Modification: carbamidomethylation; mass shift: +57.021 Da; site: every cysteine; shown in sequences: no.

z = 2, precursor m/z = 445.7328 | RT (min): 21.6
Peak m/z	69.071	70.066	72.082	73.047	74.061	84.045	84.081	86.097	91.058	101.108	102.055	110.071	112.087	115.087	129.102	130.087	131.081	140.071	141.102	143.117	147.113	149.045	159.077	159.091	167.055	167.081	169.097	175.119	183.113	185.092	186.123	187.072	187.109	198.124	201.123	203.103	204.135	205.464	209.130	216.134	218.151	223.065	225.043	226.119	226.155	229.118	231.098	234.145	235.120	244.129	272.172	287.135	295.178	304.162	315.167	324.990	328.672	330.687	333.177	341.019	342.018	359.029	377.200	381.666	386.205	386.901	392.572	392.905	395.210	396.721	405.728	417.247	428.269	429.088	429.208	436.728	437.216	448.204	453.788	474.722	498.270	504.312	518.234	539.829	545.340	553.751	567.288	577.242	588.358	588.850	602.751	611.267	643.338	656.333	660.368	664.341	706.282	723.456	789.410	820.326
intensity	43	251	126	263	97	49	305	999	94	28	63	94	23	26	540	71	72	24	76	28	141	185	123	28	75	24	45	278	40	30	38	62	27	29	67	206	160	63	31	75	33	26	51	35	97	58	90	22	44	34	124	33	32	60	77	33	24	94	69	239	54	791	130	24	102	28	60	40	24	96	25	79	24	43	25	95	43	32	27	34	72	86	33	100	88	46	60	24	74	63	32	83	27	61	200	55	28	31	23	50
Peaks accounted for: 175.119 (y1 +R) | 304.162 (y2 +E) | 417.247 (y3 +I) | 545.340 (y4 +K) | 660.368 (y5 +D) | 330.687 (y5++) | 789.410 (y6 +E) | 395.210 (y6++) | 231.098 (b2 +TE) | 287.135 (y2-NH3) | 643.338 (y5-NH3) | 386.205 (y6-H2O++) | 74.061 (a1) | 203.103 (a2) | 436.728 (p-H2O++) | 437.216 (p-NH3++) | 84.045 (imm E-H2O) | 84.081 (imm K-NH3) | 86.097 (imm L/I) | 101.108 (imm K) | 102.055 (imm E) | 112.087 (imm R-NH3)
Candidate sequences:
1) TEDKIER - 0.99
Modifications: none
Monoisotopic mass: 889.4505 Da
Error: +0.6 ppm
Intensity explained: 32%
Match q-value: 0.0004
Protein match: Constitutive coactivator of PPAR-gamma-like protein 2 (FAM120C, Q9NX05)
Location: 389-395
Protein's organism: Homo sapiens
Neutral mass: 889.451 Da
Residues the ladder does not order: none

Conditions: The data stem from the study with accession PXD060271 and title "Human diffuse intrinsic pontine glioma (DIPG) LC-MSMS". Organism of origin: Homo sapiens. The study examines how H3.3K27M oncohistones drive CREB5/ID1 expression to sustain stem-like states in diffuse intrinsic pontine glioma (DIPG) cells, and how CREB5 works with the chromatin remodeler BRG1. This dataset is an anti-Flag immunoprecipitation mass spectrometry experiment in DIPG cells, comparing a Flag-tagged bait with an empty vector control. Conditions of this sample: material: cells; extract: anti-Flag immunoprecipitation. The peptides come from proteins digested with trypsin. Fragment spectra were generated by HCD and measured on Q Exactive HF.